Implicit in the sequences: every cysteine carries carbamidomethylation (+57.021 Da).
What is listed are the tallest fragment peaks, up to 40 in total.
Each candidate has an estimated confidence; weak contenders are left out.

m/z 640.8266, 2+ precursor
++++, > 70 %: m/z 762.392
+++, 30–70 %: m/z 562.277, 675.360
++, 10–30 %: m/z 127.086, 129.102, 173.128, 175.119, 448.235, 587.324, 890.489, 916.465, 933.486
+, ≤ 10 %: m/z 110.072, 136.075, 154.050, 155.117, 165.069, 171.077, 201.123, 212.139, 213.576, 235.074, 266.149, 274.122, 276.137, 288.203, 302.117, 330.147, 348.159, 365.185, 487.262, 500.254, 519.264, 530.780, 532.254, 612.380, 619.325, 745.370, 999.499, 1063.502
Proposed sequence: LSM[+15.9949]K[+43.0058]SINCIR, probability 0.90
PTMs: oxidation on M3 and carbamylation on K4; Calculated mass: 1279.6377 Da; Backbone bonds with an ion: 8 of 9; Order not shown by the fragments: L1-S2
Explained peaks: 173.13: a_2, 175.12: y_1, 201.12: b_2, 235.07: internal-SM[+15.9949], 274.12: internal-CI, 288.20: y_2, 330.15: b_3-H2O, 348.16: b_3, 448.24: y_3, 519.26: b_4, 532.25: y_8-NH3++, 562.28: y_4, 675.36: y_5, 745.37: y_6-NH3, 762.39: y_6, 916.47: y_7-NH3, 933.49: y_7, 1063.50: y_8-NH3

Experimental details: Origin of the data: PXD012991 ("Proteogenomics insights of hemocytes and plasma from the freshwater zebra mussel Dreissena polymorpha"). The sample was taken from Dreissena polymorpha. The proteins underwent trypsin digestion. The mass spectrometer used for acquisition was Q Exactive.